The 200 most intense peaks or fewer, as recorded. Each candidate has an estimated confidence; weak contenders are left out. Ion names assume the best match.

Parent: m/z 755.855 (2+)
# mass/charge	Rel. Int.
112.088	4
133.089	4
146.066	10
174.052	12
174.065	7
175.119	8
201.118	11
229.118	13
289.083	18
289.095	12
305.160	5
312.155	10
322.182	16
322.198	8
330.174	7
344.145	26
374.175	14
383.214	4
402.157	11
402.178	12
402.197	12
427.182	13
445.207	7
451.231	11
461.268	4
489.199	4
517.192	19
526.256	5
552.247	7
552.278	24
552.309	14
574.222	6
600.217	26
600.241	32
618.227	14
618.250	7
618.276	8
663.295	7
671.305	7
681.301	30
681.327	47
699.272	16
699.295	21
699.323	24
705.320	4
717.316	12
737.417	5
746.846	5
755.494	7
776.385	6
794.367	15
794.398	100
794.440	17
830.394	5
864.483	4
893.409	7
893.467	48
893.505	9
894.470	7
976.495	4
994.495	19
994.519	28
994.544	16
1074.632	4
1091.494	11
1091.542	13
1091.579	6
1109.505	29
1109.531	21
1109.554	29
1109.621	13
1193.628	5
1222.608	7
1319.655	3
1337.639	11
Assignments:
175.12	y1 +R
322.18	y2 +F
451.23	y3 +E
552.28	y4 +T
681.33	y5 +E
794.40	y6 +L
893.47	y7 +V
994.52	y8 +T
1109.55	y9 +D
1222.61	y10 +L
1337.64	y11 +D
174.05	b1 +[Acetyl]-M
289.08	b2 +D
402.18	b3 +L
517.19	b4 +D
618.25	b5 +T
717.32	b6 +V
830.39	b7 +L
305.16	y2-NH3
663.30	y5-H2O
776.39	y6-H2O
976.50	y8-H2O
1091.54	y9-H2O
1319.66	y11-H2O
600.24	b5-H2O
699.30	b6-H2O
146.07	a1
374.18	a3
489.20	a4
746.85	prec-H2O++
229.12	int DL
344.15	int DLD
112.09	immonium R-NH3
894.47	y7 isotope
Match: [Acetyl]-MDLDTVLETEFR
Confidence in the match: 99%
Not ruled out: none in contention
Modifications: acetylation on the N-terminus | Molecular formula: C65H103N15O24S | Precursor neutral mass: 1509.695 Da

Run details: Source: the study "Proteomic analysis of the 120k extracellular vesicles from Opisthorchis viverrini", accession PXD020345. The sample material stems from Opisthorchis viverrini. The digestion used trypsin. What were the spectra measured on? TripleTOF 6600.